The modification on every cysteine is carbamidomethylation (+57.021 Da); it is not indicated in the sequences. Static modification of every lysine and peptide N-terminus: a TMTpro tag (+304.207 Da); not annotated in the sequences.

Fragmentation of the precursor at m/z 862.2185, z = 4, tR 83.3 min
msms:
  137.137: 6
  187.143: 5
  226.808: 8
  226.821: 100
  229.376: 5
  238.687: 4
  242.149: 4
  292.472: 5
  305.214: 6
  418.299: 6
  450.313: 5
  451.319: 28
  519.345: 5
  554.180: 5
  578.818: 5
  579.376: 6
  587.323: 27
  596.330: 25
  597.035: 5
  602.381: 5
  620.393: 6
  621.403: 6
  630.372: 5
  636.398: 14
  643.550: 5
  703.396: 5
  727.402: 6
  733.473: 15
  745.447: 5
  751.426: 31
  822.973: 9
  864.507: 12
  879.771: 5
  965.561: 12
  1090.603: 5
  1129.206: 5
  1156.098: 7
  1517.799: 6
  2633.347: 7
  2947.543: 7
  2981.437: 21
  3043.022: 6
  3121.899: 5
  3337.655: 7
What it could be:
1. LTTLQDNTITTSLQYANGQITLN[+0.9840]GQK (prob. 90%)
Mods: deamidation on N23
Backbone bonds with an ion: 11 of 25
Neutral mass: 3444.845 Da
Order not fixed by the main ion series: Q5-N7, T8-I20
Identified fragments:
- whole tag, 305.214
- b1, 418.299
- y1, 451.319
- b2, 519.345
- y2, 579.376
- b3-H2O, 602.381
- b3, 620.393
- y3, 636.398
- b4, 733.473
- y4, 751.426
- y5, 864.507
- y6, 965.561
- b7, 1090.603

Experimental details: Proteins were cut into peptides with trypsin. Data were collected on Orbitrap Fusion Lumos.